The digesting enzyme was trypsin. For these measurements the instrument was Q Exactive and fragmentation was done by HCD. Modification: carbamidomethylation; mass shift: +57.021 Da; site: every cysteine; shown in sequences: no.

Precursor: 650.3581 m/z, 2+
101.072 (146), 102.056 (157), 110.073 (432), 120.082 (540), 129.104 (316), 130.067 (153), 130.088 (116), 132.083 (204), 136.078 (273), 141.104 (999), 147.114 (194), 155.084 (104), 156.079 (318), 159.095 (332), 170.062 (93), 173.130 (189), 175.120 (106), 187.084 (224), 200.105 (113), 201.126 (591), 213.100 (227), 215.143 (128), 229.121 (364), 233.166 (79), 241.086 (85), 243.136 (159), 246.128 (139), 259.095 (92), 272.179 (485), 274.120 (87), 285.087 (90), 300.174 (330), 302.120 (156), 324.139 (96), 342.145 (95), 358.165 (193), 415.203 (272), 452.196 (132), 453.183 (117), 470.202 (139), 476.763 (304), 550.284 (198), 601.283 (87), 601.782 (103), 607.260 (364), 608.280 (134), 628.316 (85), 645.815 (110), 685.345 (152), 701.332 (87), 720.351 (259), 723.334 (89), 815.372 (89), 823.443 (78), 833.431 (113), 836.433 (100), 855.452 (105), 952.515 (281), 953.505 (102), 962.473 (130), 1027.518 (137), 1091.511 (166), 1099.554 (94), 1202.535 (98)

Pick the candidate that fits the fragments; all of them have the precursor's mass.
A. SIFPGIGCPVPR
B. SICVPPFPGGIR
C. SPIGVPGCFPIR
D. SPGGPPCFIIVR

Answer: A

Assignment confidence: 0.99
Ions assigned: 120.082 [imm. F]; 173.130 [a2+]; 175.120 [y1+]; 201.126 [b2+]; 476.763 [y9++]; 550.284 [y10++]; 628.316 [y5+]; 685.345 [y6+]; 855.452 [y8+]; 952.515 [y9+]; 1099.554 [y10+]